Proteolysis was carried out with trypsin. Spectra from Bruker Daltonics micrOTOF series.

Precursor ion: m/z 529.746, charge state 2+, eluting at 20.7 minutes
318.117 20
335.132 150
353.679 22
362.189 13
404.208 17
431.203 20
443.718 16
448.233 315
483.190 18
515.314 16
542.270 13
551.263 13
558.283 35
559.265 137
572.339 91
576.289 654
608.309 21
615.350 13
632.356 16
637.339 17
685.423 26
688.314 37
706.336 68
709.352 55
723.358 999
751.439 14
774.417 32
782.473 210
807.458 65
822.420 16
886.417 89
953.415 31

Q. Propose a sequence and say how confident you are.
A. DGYFQLC(cam)R
Match probability: 0.99

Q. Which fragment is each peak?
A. y2-NH3+ 318.117, y5++ 362.189, y3-NH3+ 431.203, y6++ 443.718, y3+ 448.233, b4+ 483.190, y4-H2O+ 558.283, y4-NH3+ 559.265, y4+ 576.289, y5-NH3+ 706.336, y5+ 723.358, y6+ 886.417
Likely also present: LYPLGPSIAK, charge 2, m/z 529.82; its peaks: y5+ 515.314, y6+ 572.339, y7+ 685.423, y8+ 782.473